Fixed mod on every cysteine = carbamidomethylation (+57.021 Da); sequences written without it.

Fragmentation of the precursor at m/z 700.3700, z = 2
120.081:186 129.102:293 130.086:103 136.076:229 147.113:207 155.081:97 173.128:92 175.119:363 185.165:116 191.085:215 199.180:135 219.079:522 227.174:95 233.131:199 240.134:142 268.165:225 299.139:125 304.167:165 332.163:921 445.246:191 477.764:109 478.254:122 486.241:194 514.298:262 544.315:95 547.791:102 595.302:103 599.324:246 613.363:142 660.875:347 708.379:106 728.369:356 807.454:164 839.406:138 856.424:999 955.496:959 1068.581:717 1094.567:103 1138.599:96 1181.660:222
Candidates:
- M[Oxidation]ALLVQELSSHR (very high, 99%)
PTMs: oxidation on M1 | Formula: C59H102N18O19S | Theoretical neutral mass: 1398.7289 Da | Error: -2.5 ppm | Protein: Steroid receptor RNA activator 1 (SRA1, Q9HD15)
Marked peaks:
175.119,y1
486.241,y4
599.324,y5
728.369,y6
856.424,y7
955.496,y8
478.254,y8++
1068.581,y9
1181.660,y10
219.079,b2
332.163,b3
445.246,b4
544.315,b5
839.406,y7-NH3
155.081,b2-CH4SO
268.165,b3-CH4SO
191.085,a2
304.167,a3
199.180,LL-CO internal
227.174,LL internal

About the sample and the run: The sample material stems from Homo sapiens. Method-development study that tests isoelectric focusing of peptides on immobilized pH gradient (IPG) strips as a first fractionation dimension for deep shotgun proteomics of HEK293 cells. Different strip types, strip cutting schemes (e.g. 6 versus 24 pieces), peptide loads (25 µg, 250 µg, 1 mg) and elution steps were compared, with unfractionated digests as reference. Conditions of this sample: run type: fraction series; strain: HEK293; material: cells; dose: 250 µg peptide; fraction: 06. The digest was prepared with trypsin. Fragmentation | HCD.